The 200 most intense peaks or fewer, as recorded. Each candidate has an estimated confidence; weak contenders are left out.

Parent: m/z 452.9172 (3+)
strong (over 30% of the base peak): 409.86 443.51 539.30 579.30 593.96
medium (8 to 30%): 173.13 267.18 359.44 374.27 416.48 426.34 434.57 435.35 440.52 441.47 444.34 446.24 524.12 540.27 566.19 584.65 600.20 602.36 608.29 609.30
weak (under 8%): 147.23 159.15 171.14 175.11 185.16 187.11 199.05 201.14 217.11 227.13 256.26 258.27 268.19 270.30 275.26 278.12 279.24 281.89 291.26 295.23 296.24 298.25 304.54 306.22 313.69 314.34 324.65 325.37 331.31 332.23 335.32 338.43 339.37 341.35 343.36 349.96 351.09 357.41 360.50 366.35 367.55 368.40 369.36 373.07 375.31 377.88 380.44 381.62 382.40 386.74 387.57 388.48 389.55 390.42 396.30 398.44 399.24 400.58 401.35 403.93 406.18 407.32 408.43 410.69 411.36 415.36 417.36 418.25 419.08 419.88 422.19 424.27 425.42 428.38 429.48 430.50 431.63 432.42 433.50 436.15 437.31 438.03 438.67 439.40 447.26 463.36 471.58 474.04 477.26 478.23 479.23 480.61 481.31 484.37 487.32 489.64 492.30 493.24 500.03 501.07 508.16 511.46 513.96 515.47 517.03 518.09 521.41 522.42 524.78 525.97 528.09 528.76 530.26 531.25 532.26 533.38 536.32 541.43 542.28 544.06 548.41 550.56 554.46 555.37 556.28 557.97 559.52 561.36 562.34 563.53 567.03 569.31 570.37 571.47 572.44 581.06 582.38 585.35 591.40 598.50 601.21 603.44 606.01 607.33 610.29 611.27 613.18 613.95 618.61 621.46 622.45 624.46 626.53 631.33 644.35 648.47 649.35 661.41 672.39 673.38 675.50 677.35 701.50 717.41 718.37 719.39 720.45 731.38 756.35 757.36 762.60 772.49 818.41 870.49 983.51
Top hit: VAPTGISEDIVQK (99%)
Modified residues: none; Molecular formula: C59H101N15O21; Theoretical neutral mass: 1355.7296 Da; Explained intensity: 19%; Precursor neutral mass: 1355.730 Da; Residues whose order the peaks leave open: V1-A2, P3-G5, Q12-K13
Labelled peaks: 275.26 [y2] | 374.27 [y3] | 487.32 [y4] | 602.36 [y5] | 731.38 [y6] | 818.41 [y7] | 409.86 [y7(2+)] | 593.96 [y11(2+)] | 171.14 [b2] | 426.34 [b5] | 539.30 [b6] | 870.49 [b9] | 608.29 [b7-H2O] | 375.31 [y3+i] | 540.27 [b6+i] | 603.44 [y5+i]

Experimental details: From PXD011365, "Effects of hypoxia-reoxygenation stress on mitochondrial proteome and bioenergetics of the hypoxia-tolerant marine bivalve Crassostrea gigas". Derived from Magallana gigas. Conditions of this sample: material: gill mitochondria; extract: phosphoprotein-enriched mitochondrial proteins. The digest was prepared with trypsin. Fragment tolerance: 0.5 m/z.